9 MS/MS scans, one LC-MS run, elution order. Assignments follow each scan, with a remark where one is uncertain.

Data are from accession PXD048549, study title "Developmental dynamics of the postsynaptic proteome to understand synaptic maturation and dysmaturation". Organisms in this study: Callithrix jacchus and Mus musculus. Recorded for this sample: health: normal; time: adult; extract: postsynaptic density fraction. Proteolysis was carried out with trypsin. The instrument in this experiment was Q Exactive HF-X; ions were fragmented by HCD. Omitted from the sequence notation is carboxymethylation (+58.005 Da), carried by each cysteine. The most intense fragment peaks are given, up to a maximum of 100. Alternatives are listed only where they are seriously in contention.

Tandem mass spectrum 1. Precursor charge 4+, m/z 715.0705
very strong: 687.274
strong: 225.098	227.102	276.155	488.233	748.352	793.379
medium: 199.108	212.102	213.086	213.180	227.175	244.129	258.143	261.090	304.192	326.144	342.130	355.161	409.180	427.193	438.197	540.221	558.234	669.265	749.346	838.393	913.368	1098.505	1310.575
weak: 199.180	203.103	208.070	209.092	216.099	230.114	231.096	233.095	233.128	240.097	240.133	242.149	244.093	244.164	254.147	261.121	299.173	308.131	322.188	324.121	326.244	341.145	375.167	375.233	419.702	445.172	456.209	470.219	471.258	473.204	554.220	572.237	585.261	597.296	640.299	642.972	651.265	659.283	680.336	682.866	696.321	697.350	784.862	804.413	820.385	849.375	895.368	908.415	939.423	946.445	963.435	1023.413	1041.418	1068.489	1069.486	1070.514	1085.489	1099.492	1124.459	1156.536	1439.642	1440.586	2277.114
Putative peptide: SHTTMEPEQTEPEQREPTPYPDEK at M+1 (prob. 99%)
Share of listed intensity explained: 69%
Bonds covered: 13 of 23
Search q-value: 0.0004
Identified fragments:
- 199.108: PT internal
- 203.103: TT internal
- 209.092: EP-H2O internal
- 212.102: QT-H2O internal
- 213.086: PD internal
- 225.098: b2
- 227.102: EP internal
- 230.114: QT internal
- 231.096: TE internal
- 233.095: TM internal
- 233.128: PY-CO internal
- 258.143: y2-H2O
- 261.090: ME internal
- 261.121: PY internal
- 276.155: y2
- 308.131: b3-H2O
- 324.121: PDE-H2O internal
- 326.144: b3
- 342.130: PDE internal
- 355.161: PEQ internal
- 409.180: b4-H2O
- 427.193: b4
- 456.209: PEQT internal
- 470.219: y4-H2O
- 473.204: PYPD internal
- 488.233: y4
- 540.221: b5-H2O
- 558.234: b5
- 640.299: PEQRE internal
- 659.283: a6
- 669.265: b6-H2O
- 680.336: y11++
- 687.274: b6
- 748.352: y6
- 784.862: y13-NH3++
- 793.379: y13++
- 849.375: y14-NH3++
- 895.368: b8-H2O
- 908.415: y15++
- 913.368: b8
- 946.445: y8
- 963.435: y16-H2O++
- 1023.413: b9-H2O
- 1041.418: b9
- 1085.489: y18++
- 1124.459: b10-H2O

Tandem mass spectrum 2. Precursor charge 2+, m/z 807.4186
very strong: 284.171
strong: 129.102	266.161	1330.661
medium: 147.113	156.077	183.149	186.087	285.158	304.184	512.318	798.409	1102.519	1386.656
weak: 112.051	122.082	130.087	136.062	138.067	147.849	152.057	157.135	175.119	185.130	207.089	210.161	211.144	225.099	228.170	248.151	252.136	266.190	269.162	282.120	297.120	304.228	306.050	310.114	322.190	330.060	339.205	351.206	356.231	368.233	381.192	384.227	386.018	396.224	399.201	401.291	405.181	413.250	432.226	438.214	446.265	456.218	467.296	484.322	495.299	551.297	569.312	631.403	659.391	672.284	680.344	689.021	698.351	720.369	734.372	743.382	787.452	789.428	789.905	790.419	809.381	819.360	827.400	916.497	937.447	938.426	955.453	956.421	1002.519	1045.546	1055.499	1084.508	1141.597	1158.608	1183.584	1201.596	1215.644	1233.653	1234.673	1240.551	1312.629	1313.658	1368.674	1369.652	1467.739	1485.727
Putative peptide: KVGQVFQEELGN(deam)HK (prob. 99%)
Share of listed intensity explained: 73%
Bonds covered: 12 of 13
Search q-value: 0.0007
Identified fragments:
- 129.102: y1-H2O
- 130.087: y1-NH3
- 147.113: y1
- 186.087: GQ internal
- 210.161: b2-H2O
- 211.144: b2-NH3
- 228.170: b2
- 266.161: y2-H2O
- 284.171: y2
- 285.158: VGQ internal
- 310.114: GN(deam)H internal
- 381.192: y3-H2O
- 384.227: VGQV internal
- 396.224: b4-NH3
- 399.201: y3
- 405.181: FQE internal
- 413.250: b4
- 432.226: GQVF internal
- 438.214: y4-H2O
- 456.218: y4
- 495.299: b5-NH3
- 512.318: b5
- 569.312: y5
- 659.391: b6
- 680.344: y6-H2O
- 698.351: y6
- 734.372: b13++
- 743.382: y13++
- 787.452: b7
- 798.409: parent-H2O++
- 809.381: y7-H2O
- 827.400: y7
- 916.497: b8
- 937.447: y8-H2O
- 938.426: y8-NH3
- 955.453: y8
- 1045.546: b9
- 1084.508: y9-H2O
- 1102.519: y9
- 1141.597: b10-NH3
- 1158.608: b10
- 1183.584: y10-H2O
- 1201.596: y10
- 1215.644: b11
- 1312.629: b12-H2O
- 1313.658: b12-NH3
- 1330.661: b12
- 1368.674: y12-H2O
- 1369.652: y12-NH3
- 1386.656: y12
- 1467.739: b13
- 1485.727: y13

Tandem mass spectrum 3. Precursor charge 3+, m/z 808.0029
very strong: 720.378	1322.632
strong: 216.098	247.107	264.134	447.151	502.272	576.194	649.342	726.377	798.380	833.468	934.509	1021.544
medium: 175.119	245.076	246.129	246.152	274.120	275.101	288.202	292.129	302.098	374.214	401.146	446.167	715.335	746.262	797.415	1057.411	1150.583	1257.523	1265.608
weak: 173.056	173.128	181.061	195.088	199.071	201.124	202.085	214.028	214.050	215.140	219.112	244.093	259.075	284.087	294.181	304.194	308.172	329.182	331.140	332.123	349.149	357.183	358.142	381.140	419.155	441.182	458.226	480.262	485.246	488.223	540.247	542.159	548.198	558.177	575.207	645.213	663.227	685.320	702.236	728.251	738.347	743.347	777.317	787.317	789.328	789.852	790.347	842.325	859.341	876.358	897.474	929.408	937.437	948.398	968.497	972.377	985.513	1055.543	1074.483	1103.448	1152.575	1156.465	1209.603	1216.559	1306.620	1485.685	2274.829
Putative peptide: SQLECHSDQNM(ox)HQAEEWFK at M+1 (prob. 45%)
Identified fragments:
- 199.071: b2-NH3
- 216.098: b2
- 294.181: y2
- 329.182: b3
- 458.226: b4
- 480.262: y3
- 738.347: y5
- 842.325: b14++
- 937.437: y7
- 1074.483: y8
- 1103.448: y17++

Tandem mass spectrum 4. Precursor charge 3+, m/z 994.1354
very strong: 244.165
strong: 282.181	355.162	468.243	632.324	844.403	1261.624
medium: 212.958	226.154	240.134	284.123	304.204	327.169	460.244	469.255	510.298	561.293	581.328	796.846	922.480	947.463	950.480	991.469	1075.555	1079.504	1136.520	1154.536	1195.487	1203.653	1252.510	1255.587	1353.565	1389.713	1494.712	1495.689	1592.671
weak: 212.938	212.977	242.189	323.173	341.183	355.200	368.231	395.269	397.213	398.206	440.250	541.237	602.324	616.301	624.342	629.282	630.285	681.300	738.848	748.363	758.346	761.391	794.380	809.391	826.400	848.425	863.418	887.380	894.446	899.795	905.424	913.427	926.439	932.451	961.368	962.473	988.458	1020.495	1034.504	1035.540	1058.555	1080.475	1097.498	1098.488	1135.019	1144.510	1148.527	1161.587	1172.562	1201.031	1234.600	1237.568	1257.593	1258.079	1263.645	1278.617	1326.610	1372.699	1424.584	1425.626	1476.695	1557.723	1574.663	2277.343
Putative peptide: ADPALLNNHSNLKPAATGPSS(ph)PDATSEPK (prob. 95%)
Share of listed intensity explained: 54%
Bonds covered: 14 of 28
Identified fragments:
- 226.154: y2-H2O
- 240.134: PAA internal
- 244.165: y2
- 282.181: PAL internal
- 284.123: b3
- 327.169: a4
- 341.183: PAAT internal
- 355.162: b4
- 355.200: y3-H2O
- 368.231: KPAA internal
- 398.206: PAATG internal
- 440.250: a5
- 460.244: y4
- 468.243: b5
- 561.293: y5
- 581.328: b6
- 632.324: y6
- 796.846: y16++
- 826.400: y8-H2O
- 844.403: y8
- 913.427: y9-H3PO4
- 988.458: parent-NH3+++
- 1097.498: y11-H3PO4
- 1135.019: y22-NH3++
- 1154.536: y12-H3PO4
- 1161.587: b24-H3PO4++
- 1195.487: y11
- 1252.510: y12
- 1255.587: y13-H3PO4
- 1326.610: y14-H3PO4
- 1353.565: y13
- 1424.584: y14
- 1494.712: y16-H3PO4
- 1574.663: y16-H2O
- 1592.671: y16

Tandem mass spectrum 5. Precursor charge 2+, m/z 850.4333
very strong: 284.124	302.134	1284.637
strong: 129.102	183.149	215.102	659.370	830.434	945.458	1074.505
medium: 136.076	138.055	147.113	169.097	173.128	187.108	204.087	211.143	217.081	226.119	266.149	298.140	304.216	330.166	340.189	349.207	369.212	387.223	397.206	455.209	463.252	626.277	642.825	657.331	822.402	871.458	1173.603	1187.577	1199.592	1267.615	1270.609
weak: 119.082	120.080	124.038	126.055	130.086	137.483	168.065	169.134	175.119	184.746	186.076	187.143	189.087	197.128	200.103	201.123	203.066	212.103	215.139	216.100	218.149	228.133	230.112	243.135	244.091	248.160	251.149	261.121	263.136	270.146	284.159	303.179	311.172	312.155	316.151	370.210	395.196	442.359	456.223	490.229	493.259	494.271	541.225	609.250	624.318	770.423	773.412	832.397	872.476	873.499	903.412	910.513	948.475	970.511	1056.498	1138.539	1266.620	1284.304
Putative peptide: VDSLPLEN(deam)GNPVNTTK at M+1 (prob. 90%)
Share of listed intensity explained: 64%
Bonds covered: 13 of 15
Identified fragments:
- 129.102: y1-H2O
- 130.086: y1-NH3
- 147.113: y1
- 169.134: PV-CO internal
- 173.128: SL-CO internal
- 183.149: LP-CO internal
- 187.108: a2
- 197.128: PV internal
- 201.123: SL internal
- 203.066: DS internal
- 211.143: LP internal
- 212.103: NP internal
- 215.102: b2
- 215.139: LE-CO internal
- 243.135: LE internal
- 248.160: y2
- 284.124: b3-H2O
- 298.140: DSL-H2O internal
- 302.134: b3
- 311.172: NPV internal
- 316.151: DSL internal
- 340.189: PLE internal
- 349.207: y3
- 397.206: b4-H2O
- 455.209: PLEN(deam) internal
- 463.252: y4
- 626.277: PLEN(deam)GN internal
- 642.825: y12++
- 659.370: y6
- 773.412: y7
- 830.434: y8
- 945.458: y9
- 1056.498: y10-H2O
- 1074.505: y10
- 1187.577: y11
- 1266.620: y12-H2O
- 1267.615: y12-NH3
- 1284.637: y12

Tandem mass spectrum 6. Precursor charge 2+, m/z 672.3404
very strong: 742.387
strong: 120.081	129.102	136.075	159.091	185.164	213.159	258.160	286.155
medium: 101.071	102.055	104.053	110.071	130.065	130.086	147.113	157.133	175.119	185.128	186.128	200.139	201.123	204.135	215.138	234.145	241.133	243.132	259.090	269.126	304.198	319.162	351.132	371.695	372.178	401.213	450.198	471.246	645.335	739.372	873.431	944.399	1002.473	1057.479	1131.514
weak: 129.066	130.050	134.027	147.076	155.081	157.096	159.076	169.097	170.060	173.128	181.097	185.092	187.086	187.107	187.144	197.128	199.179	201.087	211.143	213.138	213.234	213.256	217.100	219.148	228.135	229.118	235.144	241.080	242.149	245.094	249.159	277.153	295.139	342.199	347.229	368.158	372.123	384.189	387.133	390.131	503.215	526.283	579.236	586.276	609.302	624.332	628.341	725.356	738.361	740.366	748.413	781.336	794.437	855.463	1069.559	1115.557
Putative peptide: VLEEMPPFPER (prob. 99%)
Share of listed intensity explained: 37%
Bonds covered: 7 of 10
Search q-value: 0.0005
Identified fragments:
- 102.055: E immonium
- 104.053: M immonium
- 120.081: F immonium
- 175.119: y1
- 185.164: a2
- 213.159: b2
- 286.155: y2-H2O
- 342.199: b3
- 371.695: y6++
- 372.123: EEM-H2O internal
- 372.178: LEE internal
- 384.189: y3-NH3
- 390.131: EEM internal
- 401.213: y3
- 471.246: b4
- 503.215: LEEM internal
- 645.335: y5
- 725.356: y6-NH3
- 742.387: y6
- 873.431: y7
- 1002.473: y8
- 1131.514: y9

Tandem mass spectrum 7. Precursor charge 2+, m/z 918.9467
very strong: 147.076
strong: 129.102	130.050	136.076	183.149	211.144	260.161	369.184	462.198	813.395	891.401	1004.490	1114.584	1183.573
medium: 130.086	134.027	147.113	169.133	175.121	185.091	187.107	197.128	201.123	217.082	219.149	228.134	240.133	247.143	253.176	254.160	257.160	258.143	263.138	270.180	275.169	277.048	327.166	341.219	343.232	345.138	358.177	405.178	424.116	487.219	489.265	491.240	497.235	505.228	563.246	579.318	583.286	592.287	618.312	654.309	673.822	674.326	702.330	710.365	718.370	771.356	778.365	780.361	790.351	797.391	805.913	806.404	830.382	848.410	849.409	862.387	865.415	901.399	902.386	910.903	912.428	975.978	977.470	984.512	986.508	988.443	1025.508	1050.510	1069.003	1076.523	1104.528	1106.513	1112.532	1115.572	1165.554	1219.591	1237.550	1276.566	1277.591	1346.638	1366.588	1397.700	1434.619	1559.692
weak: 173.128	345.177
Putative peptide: KHEALMSDLSAYGSSIQ (prob. 99%)
Share of listed intensity explained: 28%
Bonds covered: 11 of 16
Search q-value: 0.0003
Identified fragments:
- 130.050: y1-NH3
- 136.076: Y immonium
- 147.076: y1
- 260.161: y2
- 345.177: GSSI internal
- 491.240: y5
- 579.318: b5
- 583.286: b11-H2O++
- 592.287: b11++
- 654.309: y6
- 673.822: b12++
- 674.326: b12++ iso1
- 702.330: b13++
- 710.365: b6
- 780.361: b7-NH3
- 797.391: b7
- 912.428: b8
- 1025.508: b9
- 1112.532: b10
- 1165.554: b11-H2O
- 1183.573: b11
- 1346.638: b12
- 1559.692: b15-H2O

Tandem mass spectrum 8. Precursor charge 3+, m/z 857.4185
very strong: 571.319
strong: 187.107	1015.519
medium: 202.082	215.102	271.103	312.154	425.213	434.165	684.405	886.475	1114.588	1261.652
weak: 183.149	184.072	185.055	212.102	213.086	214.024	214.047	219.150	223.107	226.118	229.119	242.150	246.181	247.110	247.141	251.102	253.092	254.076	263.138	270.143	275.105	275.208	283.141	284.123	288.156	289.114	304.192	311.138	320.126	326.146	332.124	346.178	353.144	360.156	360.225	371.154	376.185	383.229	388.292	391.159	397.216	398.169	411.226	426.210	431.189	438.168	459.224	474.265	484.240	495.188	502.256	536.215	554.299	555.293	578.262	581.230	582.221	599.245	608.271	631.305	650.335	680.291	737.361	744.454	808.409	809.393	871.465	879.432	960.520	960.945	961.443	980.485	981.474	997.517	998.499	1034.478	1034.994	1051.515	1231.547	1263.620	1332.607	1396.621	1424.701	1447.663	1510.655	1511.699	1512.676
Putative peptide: DVSSLFPDVVNCM(ox)QTDNLELKK at M+1 (prob. 80%)
Identified fragments:
- 187.107: a2
- 215.102: b2
- 275.208: y2
- 284.123: b3-H2O
- 371.154: b4-H2O
- 388.292: y3
- 484.240: b5-H2O
- 502.256: b5
- 631.305: b6-H2O
- 744.454: y6
- 960.520: y8
- 960.945: y16++
- 961.443: y16++ iso1
- 1034.478: y17++
- 1396.621: y11
- 1510.655: y12

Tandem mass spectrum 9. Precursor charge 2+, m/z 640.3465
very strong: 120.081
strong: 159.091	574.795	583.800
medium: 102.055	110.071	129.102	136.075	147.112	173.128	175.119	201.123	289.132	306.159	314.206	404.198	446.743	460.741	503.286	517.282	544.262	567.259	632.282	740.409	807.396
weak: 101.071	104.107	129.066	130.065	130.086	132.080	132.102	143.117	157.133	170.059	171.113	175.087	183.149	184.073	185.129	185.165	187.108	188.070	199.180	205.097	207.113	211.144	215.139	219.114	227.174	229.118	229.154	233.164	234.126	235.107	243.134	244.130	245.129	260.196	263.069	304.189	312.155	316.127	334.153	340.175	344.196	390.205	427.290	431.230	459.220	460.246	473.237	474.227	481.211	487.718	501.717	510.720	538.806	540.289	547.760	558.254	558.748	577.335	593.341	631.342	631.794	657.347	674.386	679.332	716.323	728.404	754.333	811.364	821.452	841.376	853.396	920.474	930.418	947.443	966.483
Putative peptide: SLLLVDQLIDL plus a calcium ion in place of two protons (+37.947 Da), site not determined (prob. 40%)
Identified fragments:
- 101.071: Q immonium
- 132.102: y1
- 173.128: a2
- 201.123: b2
- 229.118: y2-H2O
- 314.206: b3
- 427.290: b4
- 631.342: parent-H2O++
- 679.332: b6
- 754.333: y6
- 807.396: b7
- 853.396: y7
- 920.474: b8
- 966.483: y8